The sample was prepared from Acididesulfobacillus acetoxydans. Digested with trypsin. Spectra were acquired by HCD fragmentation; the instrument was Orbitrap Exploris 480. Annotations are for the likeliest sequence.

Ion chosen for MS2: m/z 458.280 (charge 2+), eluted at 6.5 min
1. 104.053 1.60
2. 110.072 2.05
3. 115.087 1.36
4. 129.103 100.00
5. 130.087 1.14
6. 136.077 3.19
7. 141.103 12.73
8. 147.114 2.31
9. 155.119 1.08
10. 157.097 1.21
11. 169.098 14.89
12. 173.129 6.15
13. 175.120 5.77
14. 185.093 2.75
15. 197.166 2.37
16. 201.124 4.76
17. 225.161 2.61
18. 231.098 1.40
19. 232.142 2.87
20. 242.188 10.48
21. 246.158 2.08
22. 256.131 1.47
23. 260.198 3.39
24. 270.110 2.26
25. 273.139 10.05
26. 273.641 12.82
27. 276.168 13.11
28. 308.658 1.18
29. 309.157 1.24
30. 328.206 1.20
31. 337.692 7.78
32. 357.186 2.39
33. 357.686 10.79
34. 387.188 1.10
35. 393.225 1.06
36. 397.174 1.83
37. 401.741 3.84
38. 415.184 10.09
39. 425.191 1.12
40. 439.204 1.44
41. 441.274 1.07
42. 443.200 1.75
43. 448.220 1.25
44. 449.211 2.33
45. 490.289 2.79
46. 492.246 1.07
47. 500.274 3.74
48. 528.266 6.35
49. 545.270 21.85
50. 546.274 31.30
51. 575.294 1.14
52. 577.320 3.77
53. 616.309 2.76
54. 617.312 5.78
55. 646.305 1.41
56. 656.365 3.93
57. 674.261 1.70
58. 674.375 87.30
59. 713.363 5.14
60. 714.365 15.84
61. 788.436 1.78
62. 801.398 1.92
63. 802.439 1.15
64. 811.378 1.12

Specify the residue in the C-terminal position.
K (lysine).

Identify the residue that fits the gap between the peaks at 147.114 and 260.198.
The match is leucine or isoleucine (L/I): gap 113.084, residue mass 113.084.

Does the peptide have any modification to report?
No, there is none to report.

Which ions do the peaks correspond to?
129.103: y(1)-H2O; 674.375: y(6); 242.188: b(2); 415.184: PSTE internal; 337.692: y(6)^2+; 528.266: PSTEL internal; 656.365: b(6); 401.741: y(7)^2+; 577.320: y(5); 260.198: y(2); 490.289: y(4); 225.161: b(2)-NH3; 147.114: y(1); 130.087: y(1)-NH3; 393.225: y(7)-NH3^2+

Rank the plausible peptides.
LKPSTELK
Assignment confidence: almost certain
Apparently also in the isolation window: LSPAPGDTR/2 at m/z 457.24, with 175.120: y(1); 201.124: b(2); 276.168: y(2); 448.220: y(4); 545.270: y(5); 616.309: y(6); 713.363: y(7)